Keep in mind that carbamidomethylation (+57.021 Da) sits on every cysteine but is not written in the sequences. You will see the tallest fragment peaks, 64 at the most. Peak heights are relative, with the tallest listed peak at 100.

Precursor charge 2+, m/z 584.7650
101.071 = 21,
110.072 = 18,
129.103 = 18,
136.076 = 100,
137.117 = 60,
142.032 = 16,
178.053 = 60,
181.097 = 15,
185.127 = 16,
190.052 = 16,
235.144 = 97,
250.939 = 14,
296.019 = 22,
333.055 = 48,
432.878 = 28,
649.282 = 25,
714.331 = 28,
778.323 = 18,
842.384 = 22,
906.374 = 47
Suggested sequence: VYQETSEM(+15.99)R(+10.01)
Match probability: 99%
Elemental formula: C41[13C]6H75N9[15N]4O19S
Calculated monoisotopic mass: 1167.5106 Da
Precursor error: +4.2 ppm
Share of listed intensity explained: 54%
Backbone bonds with an ion: 4 of 8
Peak identities:
101.071: immonium Q
136.076: immonium Y
185.127: y1
235.144: a2
649.282: y5
714.331: y6-CH4SO
778.323: y6
842.384: y7-CH4SO
906.374: y7

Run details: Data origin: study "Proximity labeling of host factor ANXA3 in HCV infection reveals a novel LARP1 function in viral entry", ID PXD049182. Sample details: organism: Homo sapiens; hepatitis C virus; strain: Huh7.5; material: cell lysate streptavidin pull-down; extract: biotinylated proteins, streptavidin enrichment, in-gel trypsin digest. Proteins were proteolysed with trypsin. Instrument used: Q Exactive. Fragmentation used: HCD.